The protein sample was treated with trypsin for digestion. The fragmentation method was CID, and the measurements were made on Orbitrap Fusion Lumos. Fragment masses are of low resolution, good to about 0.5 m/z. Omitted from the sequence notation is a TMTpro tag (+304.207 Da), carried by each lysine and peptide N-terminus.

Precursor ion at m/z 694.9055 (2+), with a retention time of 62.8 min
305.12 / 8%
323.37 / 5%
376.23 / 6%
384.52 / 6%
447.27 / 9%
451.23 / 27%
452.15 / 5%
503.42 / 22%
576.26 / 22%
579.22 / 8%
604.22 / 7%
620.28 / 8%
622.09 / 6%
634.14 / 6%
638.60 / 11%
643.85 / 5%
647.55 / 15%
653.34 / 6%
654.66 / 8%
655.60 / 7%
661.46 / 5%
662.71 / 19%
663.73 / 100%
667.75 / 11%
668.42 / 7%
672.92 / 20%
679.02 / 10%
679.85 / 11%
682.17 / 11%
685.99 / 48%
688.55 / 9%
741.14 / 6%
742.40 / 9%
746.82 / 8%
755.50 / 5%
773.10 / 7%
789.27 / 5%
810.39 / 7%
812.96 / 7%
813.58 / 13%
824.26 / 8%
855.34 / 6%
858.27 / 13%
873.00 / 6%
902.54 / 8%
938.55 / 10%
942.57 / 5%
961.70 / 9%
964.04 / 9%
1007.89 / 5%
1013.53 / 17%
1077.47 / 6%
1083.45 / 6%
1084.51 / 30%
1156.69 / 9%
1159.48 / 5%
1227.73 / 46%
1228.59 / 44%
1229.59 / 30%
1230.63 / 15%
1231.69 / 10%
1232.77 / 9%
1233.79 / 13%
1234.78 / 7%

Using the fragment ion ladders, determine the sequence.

The precursor at m/z 694.9055, charge 2+, has a neutral mass of 1387.796 Da.

Start at 19.018 (water plus a proton) and follow the y series from the C-terminus:
y1 451.23: +432.21 = K(+304.21)
y2 579.22: +127.99 = Q
y3 742.40: +163.18 = Y
y4 813.58: +71.18 = A
y5 942.57: +128.99 = E
y6 1013.53: +70.96 = A
Intact peptide (MH+) less the final y ion: 375.27 = A with the terminal +304.21

With a proton (1.007) as the starting point, the b ladder from the N-terminus reads:
b1 376.23: +375.22 = A with the terminal +304.21
b2 447.27: +71.04 = A
b3 576.26: +128.99 = E
b4 647.55: +71.29 = A
b5 810.39: +162.84 = Y
b6 938.55: +128.16 = Q
What is left from the last b ion to MH+ less water: 432.24 = K(+304.21)

Record: peptide AAEAYQK, matched; mass 1387.796 Da, calculated.

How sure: 99%
Marked peaks: 451.23 (y1 +K) | 579.22 (y2 +Q) | 742.40 (y3 +Y) | 813.58 (y4 +A) | 942.57 (y5 +E) | 1013.53 (y6 +A) | 376.23 (b1 +A) | 447.27 (b2 +A) | 576.26 (b3 +E) | 647.55 (b4 +A) | 810.39 (b5 +Y) | 938.55 (b6 +Q) | 685.99 (parent-18^2) | 452.15 (y1 M+1)